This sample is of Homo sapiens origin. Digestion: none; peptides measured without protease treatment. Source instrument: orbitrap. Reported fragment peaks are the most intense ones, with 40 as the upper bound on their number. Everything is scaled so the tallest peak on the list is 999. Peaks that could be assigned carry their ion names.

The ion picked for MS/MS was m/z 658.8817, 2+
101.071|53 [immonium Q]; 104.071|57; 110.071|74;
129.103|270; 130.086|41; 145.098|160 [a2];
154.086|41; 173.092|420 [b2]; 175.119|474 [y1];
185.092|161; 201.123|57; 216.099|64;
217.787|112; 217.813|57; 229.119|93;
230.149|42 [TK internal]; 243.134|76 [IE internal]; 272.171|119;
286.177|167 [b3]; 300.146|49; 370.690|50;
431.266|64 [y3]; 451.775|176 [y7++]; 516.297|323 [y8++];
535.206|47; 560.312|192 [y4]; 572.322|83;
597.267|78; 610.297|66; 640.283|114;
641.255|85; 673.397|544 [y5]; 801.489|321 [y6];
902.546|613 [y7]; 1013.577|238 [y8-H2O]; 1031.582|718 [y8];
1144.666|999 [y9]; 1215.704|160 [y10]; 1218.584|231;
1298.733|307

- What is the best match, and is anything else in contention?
  1) TAIETKLEQKR	99%

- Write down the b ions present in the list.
  b2 and b3.

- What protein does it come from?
  Structural maintenance of chromosomes protein 1A (SMC1A, Q14683), residues 913 to 923.

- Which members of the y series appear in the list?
  y1, y3, y4, y5, y6, y7, y8, y9 and y10.